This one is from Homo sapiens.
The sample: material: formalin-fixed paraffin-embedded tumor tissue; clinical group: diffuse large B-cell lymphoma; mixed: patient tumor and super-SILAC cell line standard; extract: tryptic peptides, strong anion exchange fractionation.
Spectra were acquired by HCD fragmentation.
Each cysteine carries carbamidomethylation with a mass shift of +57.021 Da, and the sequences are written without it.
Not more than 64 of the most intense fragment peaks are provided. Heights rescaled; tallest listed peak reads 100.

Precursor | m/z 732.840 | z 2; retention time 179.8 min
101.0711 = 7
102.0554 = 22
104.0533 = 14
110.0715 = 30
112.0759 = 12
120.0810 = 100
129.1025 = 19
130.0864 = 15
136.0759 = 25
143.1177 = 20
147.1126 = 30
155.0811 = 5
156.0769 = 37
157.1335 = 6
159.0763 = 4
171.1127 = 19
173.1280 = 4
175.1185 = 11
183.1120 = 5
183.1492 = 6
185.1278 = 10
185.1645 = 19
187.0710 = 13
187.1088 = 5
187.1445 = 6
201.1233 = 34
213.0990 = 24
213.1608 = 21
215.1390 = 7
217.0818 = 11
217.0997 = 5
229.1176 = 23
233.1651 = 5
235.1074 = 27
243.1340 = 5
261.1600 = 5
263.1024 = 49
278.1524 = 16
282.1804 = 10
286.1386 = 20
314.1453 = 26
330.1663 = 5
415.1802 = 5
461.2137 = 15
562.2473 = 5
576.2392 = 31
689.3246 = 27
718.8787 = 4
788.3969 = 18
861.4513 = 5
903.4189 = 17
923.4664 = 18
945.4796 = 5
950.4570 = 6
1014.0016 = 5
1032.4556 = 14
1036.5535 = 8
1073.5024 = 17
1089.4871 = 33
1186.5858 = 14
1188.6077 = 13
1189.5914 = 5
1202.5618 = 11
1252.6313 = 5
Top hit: FDLGQ[+0.9840]DVIDFTGH
Confidence: almost certain, 99%
Modifications: deamidation on Q5
Formula: C66H93N15O23
Measured neutral mass: 1463.665 Da
Residues the ladder does not order: F1-D2
Peak assignments:
110.07 → imm. H
120.08 → imm. F
143.12 → int. LG-CO
156.08 → y1
159.08 → int. TG
171.11 → int. LG
185.16 → int. VI-CO
187.07 → int. GQ[+0.9840]
201.12 → int. DL-CO
213.10 → y2
213.16 → int. VI
229.12 → int. DL
235.11 → a2
263.10 → b2
286.14 → int. DLG
314.15 → y3
415.18 → int. DLGQ[+0.9840]
461.21 → y4
562.25 → b5
576.24 → y5
689.32 → y6
788.40 → y7
903.42 → y8
1032.46 → y9
1089.49 → y10
1202.56 → y11